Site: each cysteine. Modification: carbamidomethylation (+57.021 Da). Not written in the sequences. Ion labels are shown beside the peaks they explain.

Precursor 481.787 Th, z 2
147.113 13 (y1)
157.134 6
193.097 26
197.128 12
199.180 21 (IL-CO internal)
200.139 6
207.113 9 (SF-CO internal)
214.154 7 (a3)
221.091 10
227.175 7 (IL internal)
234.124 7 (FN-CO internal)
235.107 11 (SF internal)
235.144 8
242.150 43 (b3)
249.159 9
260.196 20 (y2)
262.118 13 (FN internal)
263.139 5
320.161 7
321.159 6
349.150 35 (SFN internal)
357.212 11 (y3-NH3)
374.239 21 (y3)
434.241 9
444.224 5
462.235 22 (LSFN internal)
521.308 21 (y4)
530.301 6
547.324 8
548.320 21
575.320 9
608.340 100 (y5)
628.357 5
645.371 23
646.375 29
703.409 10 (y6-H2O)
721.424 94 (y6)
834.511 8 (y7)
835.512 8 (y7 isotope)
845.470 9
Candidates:
1. GAILSFNLK, probability 0.99
Mods: none
Chemical formula: C45H75N11O12
Cleavages seen: 7 of 8
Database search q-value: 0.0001
From protein: Cysteine desulfurase (B9G79_17370, A0A1Z3NCM2)
Location: 335-343
Taxon: Bdellovibrio bacteriovorus
Measured neutral mass: 961.559 Da

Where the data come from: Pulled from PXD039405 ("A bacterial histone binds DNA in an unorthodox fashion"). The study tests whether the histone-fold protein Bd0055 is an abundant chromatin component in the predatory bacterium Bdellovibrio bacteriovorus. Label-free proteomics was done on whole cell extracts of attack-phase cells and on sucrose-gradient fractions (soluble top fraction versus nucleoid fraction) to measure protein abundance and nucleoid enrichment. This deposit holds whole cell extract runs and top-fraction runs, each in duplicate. Conditions of this sample: organism: Bdellovibrio bacteriovorus; material: cells; extract: whole cell extract; method: Q Exactive, HCD, 120 min gradient. enzyme=trypsin. Fragmentation method: HCD.